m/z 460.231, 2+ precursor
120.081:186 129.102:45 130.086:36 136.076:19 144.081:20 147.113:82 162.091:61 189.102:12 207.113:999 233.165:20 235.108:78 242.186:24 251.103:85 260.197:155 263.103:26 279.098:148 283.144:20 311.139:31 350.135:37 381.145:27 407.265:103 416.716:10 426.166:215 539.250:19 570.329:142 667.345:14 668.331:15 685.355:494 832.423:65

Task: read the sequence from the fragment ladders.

Precursor m/z = 460.231, charge = 2+, neutral mass = 918.447 Da.

For the y series, read from the C-terminus and start from water plus a proton (19.018):
y1 147.113: +128.095 = K
y2 260.197: +113.084 = L/I
y3 407.265: +147.068 = F
y4 570.329: +163.064 = Y
y5 685.355: +115.026 = tentatively D
y6 832.423: +147.068 = F
Gap from the last y ion to MH+: 87.03 = S

b ladder (N-terminus first), start = proton (1.007):
b2 235.108: +234.101 = a gap that may be A + Y, or F + S, or H + P (this step gives no order)
b3 350.135: +115.027 = tentatively D

Reading, N- to C-terminus: SF[115.027 Da]YFLK (unresolved stretches are given as masses). Any L could be I.

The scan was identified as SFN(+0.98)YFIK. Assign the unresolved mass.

The gap of 115.027 is N(+0.98), calculated 115.027.
Whole peptide: calculated 918.449 Da, measured 918.447.

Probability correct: 99%
Fragment assignments:
F immonium 120.081
y1-18 129.102
y1-17 130.086
Y immonium 136.076
y1 147.113
a2 207.113
b2 235.108
y2-18 242.186
internal N(+0.98)Y-28 251.103
y2 260.197
internal FN(+0.98) 263.103
internal N(+0.98)Y 279.098
internal YF-28 283.144
internal YF 311.139
b3 350.135
y3 407.265
y6^2 416.716
internal FN(+0.98)Y 426.166
internal N(+0.98)YFI 539.250
y4 570.329
y5-17 668.331
y5 685.355
y6 832.423